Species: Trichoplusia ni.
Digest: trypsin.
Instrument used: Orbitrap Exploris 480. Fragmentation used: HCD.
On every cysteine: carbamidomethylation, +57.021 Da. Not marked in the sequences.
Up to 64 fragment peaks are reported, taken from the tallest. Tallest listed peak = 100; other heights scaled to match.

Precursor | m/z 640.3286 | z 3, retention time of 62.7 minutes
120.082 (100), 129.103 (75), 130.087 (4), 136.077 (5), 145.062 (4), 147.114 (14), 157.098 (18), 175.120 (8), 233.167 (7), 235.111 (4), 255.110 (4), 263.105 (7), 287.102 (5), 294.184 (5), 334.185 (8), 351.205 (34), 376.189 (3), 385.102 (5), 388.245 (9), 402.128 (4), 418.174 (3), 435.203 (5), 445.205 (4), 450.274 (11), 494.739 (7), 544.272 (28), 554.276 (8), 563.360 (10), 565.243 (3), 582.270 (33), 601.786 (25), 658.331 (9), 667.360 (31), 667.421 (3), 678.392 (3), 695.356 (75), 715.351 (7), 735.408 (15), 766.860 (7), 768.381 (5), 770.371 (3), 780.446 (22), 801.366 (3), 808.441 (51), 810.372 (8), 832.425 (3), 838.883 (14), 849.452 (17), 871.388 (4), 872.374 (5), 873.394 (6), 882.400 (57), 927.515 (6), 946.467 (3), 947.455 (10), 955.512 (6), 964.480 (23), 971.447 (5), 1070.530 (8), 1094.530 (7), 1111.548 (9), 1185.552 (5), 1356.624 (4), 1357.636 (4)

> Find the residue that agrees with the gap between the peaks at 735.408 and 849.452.
A gap of 114.044 fits asparagine (N), residue mass 114.043.

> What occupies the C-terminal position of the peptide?
Lysine, written K.

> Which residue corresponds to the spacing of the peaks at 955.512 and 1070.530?
The gap is 115.018, which matches aspartate (D), residue mass 115.027.

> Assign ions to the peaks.
y1+ +K (147.114), y2+ +F (294.184), y3+ +G (351.205), y4+ +V (450.274), y5+ +L (563.360), y6+ +D (678.392), y7+ +G (735.408), y8+ +N (849.452), y9+ +D (964.480), y10+ +F (1111.548), b3+ +DRY (435.203), b4+ +F (582.270), b5+ +I (695.356), b6+ +L (808.441), b7+ +F (955.512), b8+ +D (1070.530), b11+ +NGD (1356.624), y1-H2O+ (129.103), y1-NH3+ (130.087), y8-NH3+ (832.425), y9-H2O+ (946.467), y9-NH3+ (947.455), y10-NH3+ (1094.530), b2-NH3+ (255.110), b3-NH3+ (418.174), b4-NH3+ (565.243), a4+ (554.276), a5+ (667.360), a6+ (780.446), a7+ (927.515), internal-VG (157.098), internal-FD-CO (235.111), internal-FD (263.105), internal-DNG (287.102), internal-LFD (376.189), internal-DNGD (402.128), Imm-F (120.082), Imm-Y (136.077), b11+ M+1 (1357.636)

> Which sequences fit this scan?
1. DRYFILFDNGDLVGFK 0.99

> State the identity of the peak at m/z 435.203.
The peak at m/z 435.203 is the ion b3+, which here means the first 3 residues (DRY), charge 1+.

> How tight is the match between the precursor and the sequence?
The calculated value is m/z 640.3281, and the resulting error is +0.8 ppm.